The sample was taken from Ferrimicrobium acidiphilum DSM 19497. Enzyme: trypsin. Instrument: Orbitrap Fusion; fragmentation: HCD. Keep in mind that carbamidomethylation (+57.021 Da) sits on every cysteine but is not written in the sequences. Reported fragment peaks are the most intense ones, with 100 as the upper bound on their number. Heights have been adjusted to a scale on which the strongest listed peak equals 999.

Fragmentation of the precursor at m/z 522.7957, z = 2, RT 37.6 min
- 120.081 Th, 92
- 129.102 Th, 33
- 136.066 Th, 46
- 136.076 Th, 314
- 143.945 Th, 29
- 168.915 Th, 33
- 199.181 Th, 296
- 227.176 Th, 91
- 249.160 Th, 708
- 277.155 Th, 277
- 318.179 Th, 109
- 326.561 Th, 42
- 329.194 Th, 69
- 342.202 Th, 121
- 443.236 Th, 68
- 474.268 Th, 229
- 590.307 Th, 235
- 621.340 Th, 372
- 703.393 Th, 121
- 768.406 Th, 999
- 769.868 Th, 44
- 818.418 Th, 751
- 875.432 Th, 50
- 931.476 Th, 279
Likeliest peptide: LIDIFNPGR
Match probability: 99%
Modifications: none | Molecular formula: C48H77N13O13 | Bond coverage: 5 of 8 | Protein's organism: Ferrimicrobium acidiphilum | Neutral mass: 1043.577 Da | Residues whose order the peaks leave open: P7-R9
Peak identities: {"818.418": "y7", "199.181": "a2", "590.307": "y5", "342.202": "b3", "703.393": "y6", "120.081": "immonium F", "227.176": "b2", "329.194": "y3", "443.236": "y4"}